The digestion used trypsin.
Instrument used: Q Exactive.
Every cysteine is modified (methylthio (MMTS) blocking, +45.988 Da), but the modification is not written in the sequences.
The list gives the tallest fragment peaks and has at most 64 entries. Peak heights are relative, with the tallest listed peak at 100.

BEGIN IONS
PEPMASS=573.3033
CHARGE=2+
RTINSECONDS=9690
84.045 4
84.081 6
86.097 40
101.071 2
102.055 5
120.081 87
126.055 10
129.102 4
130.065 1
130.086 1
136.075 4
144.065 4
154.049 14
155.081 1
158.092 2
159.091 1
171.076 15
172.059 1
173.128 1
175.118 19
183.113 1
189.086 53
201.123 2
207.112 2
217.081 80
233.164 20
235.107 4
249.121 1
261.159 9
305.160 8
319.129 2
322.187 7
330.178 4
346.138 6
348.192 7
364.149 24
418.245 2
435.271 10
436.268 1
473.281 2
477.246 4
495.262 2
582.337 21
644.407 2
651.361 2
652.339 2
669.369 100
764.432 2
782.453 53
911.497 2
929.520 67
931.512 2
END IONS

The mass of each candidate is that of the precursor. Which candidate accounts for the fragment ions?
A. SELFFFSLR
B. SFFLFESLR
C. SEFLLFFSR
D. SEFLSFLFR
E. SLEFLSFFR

Best fit: D

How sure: very high, 99%
Fragment annotation:
- immonium E-H2O, 84.045
- immonium L/I, 86.097
- immonium E, 102.055
- immonium F, 120.081
- y1-NH3, 158.092
- internal LS-CO, 173.128
- y1, 175.118
- internal LS-H2O, 183.113
- a2, 189.086
- internal LS, 201.123
- internal SF-CO, 207.112
- b2, 217.081
- internal FL-CO, 233.164
- internal SF, 235.107
- internal FL, 261.159
- y2-NH3, 305.160
- y2, 322.187
- internal FLS-H2O, 330.178
- b3-H2O, 346.138
- internal FLS, 348.192
- b3, 364.149
- y3-NH3, 418.245
- y3, 435.271
- internal FLSF, 495.262
- y4, 582.337
- y5-H2O, 651.361
- y5-NH3, 652.339
- y5, 669.369
- y6, 782.453
- y7, 929.520